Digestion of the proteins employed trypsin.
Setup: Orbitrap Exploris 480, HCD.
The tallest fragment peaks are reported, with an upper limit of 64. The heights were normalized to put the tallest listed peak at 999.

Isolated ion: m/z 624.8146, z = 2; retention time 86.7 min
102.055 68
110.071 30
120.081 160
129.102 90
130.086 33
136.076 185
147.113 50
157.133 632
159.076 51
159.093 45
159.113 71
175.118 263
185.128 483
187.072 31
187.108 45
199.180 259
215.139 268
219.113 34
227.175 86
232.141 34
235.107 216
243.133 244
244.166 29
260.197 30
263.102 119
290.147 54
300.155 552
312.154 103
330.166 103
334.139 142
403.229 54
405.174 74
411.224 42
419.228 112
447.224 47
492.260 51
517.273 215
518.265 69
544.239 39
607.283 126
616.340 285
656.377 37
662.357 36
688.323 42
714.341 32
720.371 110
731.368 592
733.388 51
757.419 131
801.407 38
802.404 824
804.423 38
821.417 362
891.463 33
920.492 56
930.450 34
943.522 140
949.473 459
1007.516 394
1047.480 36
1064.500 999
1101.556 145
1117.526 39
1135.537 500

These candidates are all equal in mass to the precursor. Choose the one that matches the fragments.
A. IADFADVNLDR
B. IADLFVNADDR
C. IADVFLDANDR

A = IADFADVNLDR. Counting the matched b and y ions gives 14 for A, 8 for B and 7 for C.

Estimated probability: 99%
Annotation: 175.118 y1 | 290.147 y2 | 403.229 y3 | 517.273 y4 | 616.340 y5 | 731.368 y6 | 802.404 y7 | 949.473 y8 | 1064.500 y9 | 1135.537 y10 | 185.128 b2 | 300.155 b3 | 447.224 b4 | 518.265 b5 | 1047.480 y9-NH3 | 1117.526 y10-H2O | 714.341 b7-H2O | 157.133 a2 | 419.228 a4 | 159.076 int AD-CO | 187.072 int AD | 219.113 int FA | 235.107 int DF-CO | 263.102 int DF | 334.139 int ADF | 405.174 int ADFA | 120.081 F immonium
Likely interfering peptide: LESVTLDM[+15.9949]LGR, 2+, precursor 625.33. Ions: 232.141 y2 | 243.133 b2 | 330.166 b3 | 492.260 y4 | 607.283 y5 | 720.371 y6 | 821.417 y7 | 920.492 y8 | 1007.516 y9